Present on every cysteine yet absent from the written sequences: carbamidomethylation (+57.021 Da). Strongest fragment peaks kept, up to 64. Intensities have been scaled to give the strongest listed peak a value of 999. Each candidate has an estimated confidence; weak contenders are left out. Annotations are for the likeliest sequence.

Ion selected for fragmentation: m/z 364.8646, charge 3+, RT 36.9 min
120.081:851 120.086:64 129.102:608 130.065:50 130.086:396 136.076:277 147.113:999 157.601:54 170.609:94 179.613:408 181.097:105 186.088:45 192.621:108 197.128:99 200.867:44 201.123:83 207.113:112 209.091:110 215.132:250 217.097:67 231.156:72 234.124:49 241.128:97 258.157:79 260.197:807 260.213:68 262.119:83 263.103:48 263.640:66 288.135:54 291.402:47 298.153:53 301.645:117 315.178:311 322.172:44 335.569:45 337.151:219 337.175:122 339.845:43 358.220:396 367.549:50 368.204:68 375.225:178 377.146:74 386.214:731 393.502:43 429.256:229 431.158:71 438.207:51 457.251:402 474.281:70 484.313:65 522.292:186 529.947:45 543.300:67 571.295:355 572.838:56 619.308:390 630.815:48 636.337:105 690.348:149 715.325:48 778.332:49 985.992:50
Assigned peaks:
| m/z | ion |
|---|---|
| 147.113 | y_1 +K |
| 260.197 | y_2 +I |
| 375.225 | y_3 +D |
| 522.292 | y_4 +F |
| 636.337 | y_5 +N |
| 258.157 | b_2 +TR |
| 315.178 | b_3 +G |
| 386.214 | b_4 +A |
| 457.251 | b_5 +A |
| 571.295 | b_6 +N |
| 129.102 | y_1-H2O |
| 130.086 | y_1-NH3 |
| 619.308 | y_5-NH3 |
| 690.348 | y_6-NH3 |
| 241.128 | b_2-NH3 |
| 298.153 | b_3-NH3 |
| 368.204 | b_4-H2O |
| 358.220 | a_4 |
| 429.256 | a_5 |
| 543.300 | a_6 |
| 186.088 | int(AN) |
| 234.124 | int(NF-CO) |
| 262.119 | int(NF) |
| 263.103 | int(FD) |
| 377.146 | int(NFD) |
| 120.081 | F immonium |
Hits: {"TRGAANFDIK": "99%"}
Modified residues: none
Formula: C47H77N15O15
Calculated monoisotopic mass: 1091.5724 Da
Explained intensity: 69%
Bond coverage: 8 of 9
Order not shown by the fragments: T1-R2

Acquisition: Cleavage enzyme: trypsin. Which instrument and fragmentation? Orbitrap Exploris 480 and HCD.